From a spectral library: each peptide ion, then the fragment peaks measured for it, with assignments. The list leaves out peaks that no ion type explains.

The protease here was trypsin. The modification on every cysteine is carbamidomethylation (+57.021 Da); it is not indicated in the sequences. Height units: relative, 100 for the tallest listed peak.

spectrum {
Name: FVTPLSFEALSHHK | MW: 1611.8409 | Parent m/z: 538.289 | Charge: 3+
219.146|89(a2) 247.147|56(b2) 266.164|69(y2-H2O) 284.180|100(y2) 298.182|44(internal-VTP) 421.235|33(y3)
508.269|66(y4) 574.291|33(internal-PLSFE) 621.351|55(y5) 692.386|66(y6) 821.427|44(y7) 968.494|44(y8)
1037.506|22(y9-H2O) 1055.533|89(y9) 1168.603|39(y10)
}
Confidence: firm

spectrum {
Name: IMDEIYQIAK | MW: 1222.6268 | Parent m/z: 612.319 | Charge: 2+
217.142|100(a2) 218.151|35(y2) 331.236|35(y3) 441.285|41(y4-H2O) 442.249|35(y4-NH3) 489.185|23(b4)
622.352|35(y5) 735.433|36(y6) 864.444|23(y7) 979.498|59(y8) 1110.582|12(y9)
}
Confidence: firm